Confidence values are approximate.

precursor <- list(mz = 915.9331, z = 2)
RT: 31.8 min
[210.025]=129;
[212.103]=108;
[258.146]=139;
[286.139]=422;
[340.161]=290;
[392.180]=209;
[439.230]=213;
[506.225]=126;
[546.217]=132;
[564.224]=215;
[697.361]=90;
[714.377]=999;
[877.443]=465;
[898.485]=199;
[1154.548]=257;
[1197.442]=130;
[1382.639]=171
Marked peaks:
714.38	y6
877.44	y7
286.14	b3
340.16	int. PNQ
1154.55	y9
564.22	b5
439.23	y7++
392.18	int. DLY
1382.64	y11
258.15	a3
546.22	b5-H2O
506.23	int. YDIN
212.10	int. PN
697.36	y6-NH3
Ranking:
#1 GDLYDINYYPNQVEK, probability 0.90
Modifications: none
Cleavages seen: 6 of 14
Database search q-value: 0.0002
Neutral mass: 1829.852 Da
Residues whose order the peaks leave open: G1-L3, N7-Y8, P10-K15

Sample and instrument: Sample conditions: organism: Plasmodium falciparum. Proteolysis was carried out with trypsin. The experiment used HCD for fragmentation.